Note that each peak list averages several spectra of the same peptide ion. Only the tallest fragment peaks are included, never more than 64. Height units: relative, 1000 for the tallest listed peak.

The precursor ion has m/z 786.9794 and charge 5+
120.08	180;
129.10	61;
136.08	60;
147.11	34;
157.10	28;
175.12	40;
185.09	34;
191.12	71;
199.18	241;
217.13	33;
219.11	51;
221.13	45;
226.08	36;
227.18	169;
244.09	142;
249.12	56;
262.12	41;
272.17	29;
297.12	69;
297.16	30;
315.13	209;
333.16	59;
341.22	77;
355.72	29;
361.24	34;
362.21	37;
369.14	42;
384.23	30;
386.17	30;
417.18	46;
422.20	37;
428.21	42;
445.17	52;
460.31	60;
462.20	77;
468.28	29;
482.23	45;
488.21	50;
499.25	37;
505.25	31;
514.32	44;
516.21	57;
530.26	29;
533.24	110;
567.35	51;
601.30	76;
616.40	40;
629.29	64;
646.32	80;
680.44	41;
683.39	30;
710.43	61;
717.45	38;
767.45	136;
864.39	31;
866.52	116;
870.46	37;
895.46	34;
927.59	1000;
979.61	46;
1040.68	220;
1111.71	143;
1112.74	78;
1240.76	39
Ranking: {"IIFPSTSEVYGM[Oxidation]C[Carbamidomethyl]SDKYFDEDHSNLIVGPVNKPR": 0.90}
Modified residues: oxidation on M12 and carbamidomethylation on C13 | Elemental formula: C174H264N44O56S2 | Calculated monoisotopic mass: 3929.8604 Da | Bonds covered: 9 of 33 | Organism: Escherichia coli | Residues the ladder does not order: F3-F18, D19-L25, P29-V30, N31-K32
Interpreted peaks:
175.12,y1
272.17,y2
514.32,y4
710.43,y6
355.72,y6 2+
767.45,y7
384.23,y7 2+
866.52,y8
979.61,y9
895.46,y16 2+
227.18,b2
199.18,a2
341.22,internal NLI
120.08,imm. F
136.08,imm. Y

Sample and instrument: Sample species: Escherichia coli. Precursor fragmentation: HCD.